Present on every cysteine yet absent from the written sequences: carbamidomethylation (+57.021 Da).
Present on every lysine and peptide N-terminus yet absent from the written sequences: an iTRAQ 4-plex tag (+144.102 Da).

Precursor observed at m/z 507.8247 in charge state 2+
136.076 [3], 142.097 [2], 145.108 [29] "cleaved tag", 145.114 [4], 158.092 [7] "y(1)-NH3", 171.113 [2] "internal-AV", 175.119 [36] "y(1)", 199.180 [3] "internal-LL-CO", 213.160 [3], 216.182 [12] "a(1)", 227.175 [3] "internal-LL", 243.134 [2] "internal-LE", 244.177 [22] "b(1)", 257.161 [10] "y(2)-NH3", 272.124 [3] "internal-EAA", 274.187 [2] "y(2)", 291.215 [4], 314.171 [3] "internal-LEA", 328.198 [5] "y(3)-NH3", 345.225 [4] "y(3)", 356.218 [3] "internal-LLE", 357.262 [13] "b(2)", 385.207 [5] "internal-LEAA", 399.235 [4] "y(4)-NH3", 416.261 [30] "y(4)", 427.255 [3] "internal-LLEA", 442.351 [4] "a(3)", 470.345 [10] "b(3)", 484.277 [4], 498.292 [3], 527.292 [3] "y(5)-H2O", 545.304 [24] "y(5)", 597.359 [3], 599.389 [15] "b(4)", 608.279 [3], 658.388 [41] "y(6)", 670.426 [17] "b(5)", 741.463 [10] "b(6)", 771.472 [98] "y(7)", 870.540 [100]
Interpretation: VLLEAAVR
Estimated confidence: 0.99
Molecular formula: C43[13C]3H83N12[15N]O12 | Backbone bonds with an ion: 7 of 7 | Precursor neutral mass: 1013.635 Da | Order taken from the database: none

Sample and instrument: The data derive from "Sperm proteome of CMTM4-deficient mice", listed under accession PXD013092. Derived from Mus musculus. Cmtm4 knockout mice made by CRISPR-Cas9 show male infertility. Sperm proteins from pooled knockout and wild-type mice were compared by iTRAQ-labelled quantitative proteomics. The sample: material: sperm; itraq mix: Cmtm4 knockout and wild type. The digestion used trypsin. The instrument used was Q Exactive.